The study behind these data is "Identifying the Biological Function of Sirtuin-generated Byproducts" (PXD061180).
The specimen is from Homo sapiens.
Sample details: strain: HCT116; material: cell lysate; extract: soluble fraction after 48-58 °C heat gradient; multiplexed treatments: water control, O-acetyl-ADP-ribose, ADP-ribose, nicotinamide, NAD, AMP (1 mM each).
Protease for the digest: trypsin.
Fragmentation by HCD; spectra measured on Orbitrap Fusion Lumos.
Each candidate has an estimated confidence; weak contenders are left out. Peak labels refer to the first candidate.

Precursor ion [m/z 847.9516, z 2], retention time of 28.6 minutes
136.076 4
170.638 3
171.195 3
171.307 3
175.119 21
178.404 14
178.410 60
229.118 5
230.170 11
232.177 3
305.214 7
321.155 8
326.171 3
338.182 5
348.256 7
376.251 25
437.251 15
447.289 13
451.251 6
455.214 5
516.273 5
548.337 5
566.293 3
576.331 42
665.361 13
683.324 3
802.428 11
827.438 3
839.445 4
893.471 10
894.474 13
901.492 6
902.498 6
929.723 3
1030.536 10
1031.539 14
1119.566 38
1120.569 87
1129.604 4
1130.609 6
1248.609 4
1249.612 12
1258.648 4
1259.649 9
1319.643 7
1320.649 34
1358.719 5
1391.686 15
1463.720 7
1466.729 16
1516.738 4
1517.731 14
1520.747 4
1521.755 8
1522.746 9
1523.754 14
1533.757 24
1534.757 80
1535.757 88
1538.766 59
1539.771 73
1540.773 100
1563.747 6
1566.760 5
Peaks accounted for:
175.12: y1 +R
338.18: y2 +Y
437.25: y3 +V
566.29: y4 +E
665.36: y5 +V
893.47: y7 +VE
1119.57: y9 +PE
1248.61: y10 +E
1319.64: y11 +A
376.25: b1 +(tmtpro)-A
447.29: b2 +A
576.33: b3 +E
802.43: b5 +PE
901.49: b6 +V
1030.54: b7 +E
1129.60: b8 +V
1258.65: b9 +E
321.16: y2-NH3
348.26: a1
548.34: a3
326.17: int. PEV
455.21: int. EPEV
683.32: int. PEVEVE
136.08: immonium Y
305.21: cleaved tag
902.50: b6 13C
Assignment: (tmtpro)-AAEPEVEVEVYR (99%)
Mods: a TMTpro tag on the N-terminus; Chemical formula: C69[13C]7H120N16[15N]2O25; Intensity explained: 25%; Cleavages seen: 10 of 11; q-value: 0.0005; Protein match: Uncharacterized protein KIAA0930 (KIAA0930, Q6ICG6); Position in protein: 73-84; Species: Homo sapiens; Precursor neutral mass: 1693.889 Da